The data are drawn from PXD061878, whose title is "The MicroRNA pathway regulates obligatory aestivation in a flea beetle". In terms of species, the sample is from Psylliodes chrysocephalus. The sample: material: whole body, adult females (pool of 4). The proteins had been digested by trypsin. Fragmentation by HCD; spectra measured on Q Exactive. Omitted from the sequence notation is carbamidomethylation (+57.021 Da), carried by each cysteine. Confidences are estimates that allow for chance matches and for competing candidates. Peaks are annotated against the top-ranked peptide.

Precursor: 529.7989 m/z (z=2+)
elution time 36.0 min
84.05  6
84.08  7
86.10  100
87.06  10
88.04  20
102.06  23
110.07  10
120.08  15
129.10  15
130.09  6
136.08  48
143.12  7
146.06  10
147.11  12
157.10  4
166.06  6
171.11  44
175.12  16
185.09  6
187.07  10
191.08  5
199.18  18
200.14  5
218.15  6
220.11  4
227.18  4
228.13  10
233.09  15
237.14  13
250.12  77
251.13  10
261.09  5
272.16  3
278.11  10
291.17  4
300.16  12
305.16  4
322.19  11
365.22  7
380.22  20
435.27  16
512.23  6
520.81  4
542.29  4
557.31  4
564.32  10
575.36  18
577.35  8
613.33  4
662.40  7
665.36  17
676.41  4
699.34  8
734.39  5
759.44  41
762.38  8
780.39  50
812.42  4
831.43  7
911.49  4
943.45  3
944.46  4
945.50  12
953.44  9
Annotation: 147.11 (y(1) +K); 218.15 (y(2) +A); 365.22 (y(3) +F); 575.36 (y(5) +PL); 759.44 (y(7) +PS); 380.22 (y(7) 2+); 945.50 (y(9) +GE); 171.11 (b(2) +LG); 300.16 (b(3) +E); 129.10 (y(1)-H2O); 130.09 (y(1)-NH3); 200.14 (y(2)-H2O); 143.12 (a(2)); 272.16 (a(3)); 542.29 (int(PSPLF)); 613.33 (int(PSPLFA)); 84.05 (immonium E-H2O); 84.08 (immonium K-NH3); 86.10 (immonium L/I); 102.06 (immonium E); 120.08 (immonium F)
Candidates:
1. LGEPSPLFAK [99%]
Chemical formula: C50H79N11O14
Precursor error: +2.3 ppm
Share of listed intensity explained: 42%
Bond coverage: 7 of 9
Species: Psylliodes chrysocephalus
Order not fixed by the main ion series: P4-S5, P6-L7